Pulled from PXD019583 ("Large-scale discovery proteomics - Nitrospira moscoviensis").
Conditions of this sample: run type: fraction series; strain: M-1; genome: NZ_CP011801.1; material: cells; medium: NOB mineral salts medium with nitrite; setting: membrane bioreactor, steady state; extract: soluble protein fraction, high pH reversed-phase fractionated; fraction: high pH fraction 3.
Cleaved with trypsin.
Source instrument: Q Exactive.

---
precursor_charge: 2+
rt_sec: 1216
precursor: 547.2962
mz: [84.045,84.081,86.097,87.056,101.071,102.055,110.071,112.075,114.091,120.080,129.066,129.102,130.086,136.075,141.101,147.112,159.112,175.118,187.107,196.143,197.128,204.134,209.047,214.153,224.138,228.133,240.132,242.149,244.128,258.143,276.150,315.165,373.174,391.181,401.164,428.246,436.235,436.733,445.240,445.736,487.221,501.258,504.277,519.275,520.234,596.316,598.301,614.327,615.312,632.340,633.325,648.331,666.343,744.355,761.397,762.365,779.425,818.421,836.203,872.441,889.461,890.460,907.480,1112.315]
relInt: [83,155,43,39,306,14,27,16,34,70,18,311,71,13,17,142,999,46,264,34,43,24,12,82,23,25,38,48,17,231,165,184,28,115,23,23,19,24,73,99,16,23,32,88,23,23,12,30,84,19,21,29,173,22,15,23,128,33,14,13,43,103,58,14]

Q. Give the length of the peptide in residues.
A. It has 9 residues.

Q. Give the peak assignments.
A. y1 = 147.112 | y3 = 391.181 | y4 = 519.275 | y5 = 666.343 | y6 = 779.425 | y7 = 907.480 | b2 = 187.107 | b3 = 315.165 | b4 = 428.246 | y1-H2O = 129.102 | y1-NH3 = 130.086 | y2-H2O = 258.143 | y3-H2O = 373.174 | y5-H2O = 648.331 | y7-NH3 = 890.460 | y7-H2O++ = 445.240 | y7-NH3++ = 445.736 | a2 = 159.112 | int QI-CO = 214.153 | int VQ = 228.133 | int QI = 242.149 | int KD = 244.128 | int IFKD = 504.277 | int FKDE = 520.234 | immonium E-H2O = 84.045 | immonium K-NH3 = 84.081 | immonium L/I = 86.097 | immonium Q = 101.071 | immonium E = 102.055 | immonium F = 120.080

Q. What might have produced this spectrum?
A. SVQIFKDEK (firm)

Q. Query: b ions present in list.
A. b2, b3 and b4.